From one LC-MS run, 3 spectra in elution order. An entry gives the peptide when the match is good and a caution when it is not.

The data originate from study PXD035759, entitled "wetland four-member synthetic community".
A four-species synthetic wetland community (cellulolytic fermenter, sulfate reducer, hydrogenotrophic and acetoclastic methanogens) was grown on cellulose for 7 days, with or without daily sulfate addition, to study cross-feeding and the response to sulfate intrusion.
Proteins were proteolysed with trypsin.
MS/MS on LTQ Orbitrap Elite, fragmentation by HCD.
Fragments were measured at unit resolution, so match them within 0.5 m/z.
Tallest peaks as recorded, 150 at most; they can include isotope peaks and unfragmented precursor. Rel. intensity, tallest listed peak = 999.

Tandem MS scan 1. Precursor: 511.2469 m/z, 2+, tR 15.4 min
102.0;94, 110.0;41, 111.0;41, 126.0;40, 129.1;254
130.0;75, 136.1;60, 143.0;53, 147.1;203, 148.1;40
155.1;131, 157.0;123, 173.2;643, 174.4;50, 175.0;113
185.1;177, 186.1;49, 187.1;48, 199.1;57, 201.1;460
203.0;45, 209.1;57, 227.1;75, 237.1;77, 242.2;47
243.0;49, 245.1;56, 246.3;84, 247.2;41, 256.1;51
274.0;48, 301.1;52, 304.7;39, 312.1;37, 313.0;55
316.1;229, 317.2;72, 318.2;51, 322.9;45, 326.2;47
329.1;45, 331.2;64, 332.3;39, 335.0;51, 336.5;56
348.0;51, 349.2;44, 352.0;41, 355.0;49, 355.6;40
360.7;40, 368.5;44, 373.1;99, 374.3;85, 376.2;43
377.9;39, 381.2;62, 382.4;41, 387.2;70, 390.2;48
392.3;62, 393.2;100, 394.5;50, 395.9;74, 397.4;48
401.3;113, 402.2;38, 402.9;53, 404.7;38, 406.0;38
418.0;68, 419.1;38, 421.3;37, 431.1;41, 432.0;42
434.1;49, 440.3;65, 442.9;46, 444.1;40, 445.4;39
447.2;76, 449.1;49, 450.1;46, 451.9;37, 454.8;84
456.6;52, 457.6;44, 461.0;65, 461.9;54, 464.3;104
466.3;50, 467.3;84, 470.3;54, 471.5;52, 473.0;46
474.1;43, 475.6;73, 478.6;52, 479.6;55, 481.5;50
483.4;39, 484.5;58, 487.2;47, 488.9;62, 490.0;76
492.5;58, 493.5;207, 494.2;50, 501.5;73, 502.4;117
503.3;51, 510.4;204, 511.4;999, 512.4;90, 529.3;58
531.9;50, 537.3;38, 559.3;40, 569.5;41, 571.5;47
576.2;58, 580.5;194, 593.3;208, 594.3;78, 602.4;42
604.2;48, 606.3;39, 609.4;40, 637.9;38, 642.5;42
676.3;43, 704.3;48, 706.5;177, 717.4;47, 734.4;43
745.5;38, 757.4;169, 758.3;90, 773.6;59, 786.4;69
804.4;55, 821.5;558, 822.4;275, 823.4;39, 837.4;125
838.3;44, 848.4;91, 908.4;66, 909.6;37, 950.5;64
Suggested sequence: no peptide assigned

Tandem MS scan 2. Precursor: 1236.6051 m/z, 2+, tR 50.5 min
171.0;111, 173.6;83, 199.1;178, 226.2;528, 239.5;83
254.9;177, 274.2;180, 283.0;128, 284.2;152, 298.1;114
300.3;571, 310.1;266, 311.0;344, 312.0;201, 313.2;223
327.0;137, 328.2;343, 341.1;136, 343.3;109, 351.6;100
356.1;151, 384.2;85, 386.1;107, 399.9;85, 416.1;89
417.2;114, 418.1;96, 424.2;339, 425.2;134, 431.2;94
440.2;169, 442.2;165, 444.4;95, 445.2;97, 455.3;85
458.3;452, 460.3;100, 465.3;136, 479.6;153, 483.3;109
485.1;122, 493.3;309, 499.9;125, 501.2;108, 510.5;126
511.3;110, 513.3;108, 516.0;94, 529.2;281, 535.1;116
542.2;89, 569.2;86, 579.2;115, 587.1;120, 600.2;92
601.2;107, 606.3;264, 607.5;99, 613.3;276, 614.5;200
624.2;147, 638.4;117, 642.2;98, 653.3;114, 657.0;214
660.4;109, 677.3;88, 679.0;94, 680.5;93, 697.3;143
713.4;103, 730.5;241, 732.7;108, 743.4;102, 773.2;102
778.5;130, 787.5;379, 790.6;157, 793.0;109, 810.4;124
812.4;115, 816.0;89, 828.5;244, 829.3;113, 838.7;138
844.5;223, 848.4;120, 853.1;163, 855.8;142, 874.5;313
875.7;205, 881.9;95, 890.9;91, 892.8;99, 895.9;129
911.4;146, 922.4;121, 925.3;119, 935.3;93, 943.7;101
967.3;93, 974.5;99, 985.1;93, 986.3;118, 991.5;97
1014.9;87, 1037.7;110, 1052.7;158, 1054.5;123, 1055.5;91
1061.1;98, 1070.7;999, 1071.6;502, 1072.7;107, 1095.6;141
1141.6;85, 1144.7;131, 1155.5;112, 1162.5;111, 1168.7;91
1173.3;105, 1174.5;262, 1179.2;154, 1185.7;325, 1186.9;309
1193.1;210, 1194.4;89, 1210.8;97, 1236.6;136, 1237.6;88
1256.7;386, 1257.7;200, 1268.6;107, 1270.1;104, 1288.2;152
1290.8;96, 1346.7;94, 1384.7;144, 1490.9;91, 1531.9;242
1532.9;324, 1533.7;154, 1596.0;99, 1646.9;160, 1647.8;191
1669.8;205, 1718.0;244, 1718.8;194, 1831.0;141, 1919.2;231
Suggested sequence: no peptide assigned

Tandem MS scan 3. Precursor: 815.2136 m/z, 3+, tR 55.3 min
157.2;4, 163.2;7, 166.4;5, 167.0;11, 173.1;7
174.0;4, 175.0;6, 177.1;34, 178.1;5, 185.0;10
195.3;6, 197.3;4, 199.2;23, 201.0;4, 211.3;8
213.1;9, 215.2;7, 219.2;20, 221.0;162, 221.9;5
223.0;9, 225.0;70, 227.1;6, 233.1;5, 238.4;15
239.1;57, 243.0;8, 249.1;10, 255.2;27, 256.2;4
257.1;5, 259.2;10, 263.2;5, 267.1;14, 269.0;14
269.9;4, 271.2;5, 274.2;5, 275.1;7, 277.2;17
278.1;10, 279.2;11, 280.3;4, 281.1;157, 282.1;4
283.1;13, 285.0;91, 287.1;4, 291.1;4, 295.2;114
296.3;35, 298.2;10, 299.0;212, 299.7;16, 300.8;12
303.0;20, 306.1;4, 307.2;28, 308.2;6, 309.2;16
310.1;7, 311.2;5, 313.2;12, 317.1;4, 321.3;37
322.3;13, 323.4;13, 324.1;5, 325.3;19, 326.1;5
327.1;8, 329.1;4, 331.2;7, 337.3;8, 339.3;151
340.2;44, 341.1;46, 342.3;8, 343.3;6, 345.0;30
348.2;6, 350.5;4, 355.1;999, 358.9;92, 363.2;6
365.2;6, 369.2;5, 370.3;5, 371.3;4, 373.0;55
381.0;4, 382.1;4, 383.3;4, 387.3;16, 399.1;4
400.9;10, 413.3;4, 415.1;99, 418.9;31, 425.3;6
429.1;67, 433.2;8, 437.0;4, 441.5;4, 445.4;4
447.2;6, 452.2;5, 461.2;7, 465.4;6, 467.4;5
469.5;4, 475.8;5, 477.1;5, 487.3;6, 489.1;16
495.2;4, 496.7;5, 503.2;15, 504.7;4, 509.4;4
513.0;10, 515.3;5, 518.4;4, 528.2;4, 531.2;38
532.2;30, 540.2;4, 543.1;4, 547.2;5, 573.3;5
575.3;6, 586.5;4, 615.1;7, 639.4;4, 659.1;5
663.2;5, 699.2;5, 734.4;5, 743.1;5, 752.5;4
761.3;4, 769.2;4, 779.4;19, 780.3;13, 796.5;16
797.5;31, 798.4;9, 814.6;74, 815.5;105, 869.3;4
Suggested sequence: unknown